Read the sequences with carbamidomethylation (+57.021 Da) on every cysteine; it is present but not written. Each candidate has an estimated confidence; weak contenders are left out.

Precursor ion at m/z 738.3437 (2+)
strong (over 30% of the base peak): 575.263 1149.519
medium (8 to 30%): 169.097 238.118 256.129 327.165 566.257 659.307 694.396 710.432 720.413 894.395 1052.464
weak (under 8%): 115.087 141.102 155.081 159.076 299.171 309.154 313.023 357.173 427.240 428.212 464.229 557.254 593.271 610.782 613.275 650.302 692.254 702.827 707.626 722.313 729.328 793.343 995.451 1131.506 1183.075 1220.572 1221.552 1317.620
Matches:
1. ASPAPGTTAEEAMSR, 99%
Mods: none | Formula: C59H98N18O24S | Precursor error: +0.4 ppm | Matched intensity: 87% | Bond coverage: 11 of 14 | Protein: Large proline-rich protein BAG6 (BAG6, P46379) | Residues: 972-986 | Precursor neutral mass: 1474.673 Da
Peak labels: 464.229 = y4, 593.271 = y5, 722.313 = y6, 793.343 = y7, 894.395 = y8, 995.451 = y9, 1052.464 = y10, 1149.519 = y11, 575.263 = y11 2+, 610.782 = y12 2+, 1317.620 = y13, 659.307 = y13 2+, 702.827 = y14 2+, 159.076 = b2, 256.129 = b3, 327.165 = b4, 1131.506 = y11-H2O, 566.257 = y11-H2O 2+, 650.302 = y13-H2O 2+, 238.118 = b3-H2O, 309.154 = b4-H2O, 299.171 = a4, 729.328 = prec-H2O 2+, 141.102 = int(PA-CO), 155.081 = int(PG), 169.097 = int(PA), 428.212 = int(PGTTA), 557.254 = int(PGTTAE)

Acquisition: This sample is of Homo sapiens origin. Fragmentation type: HCD.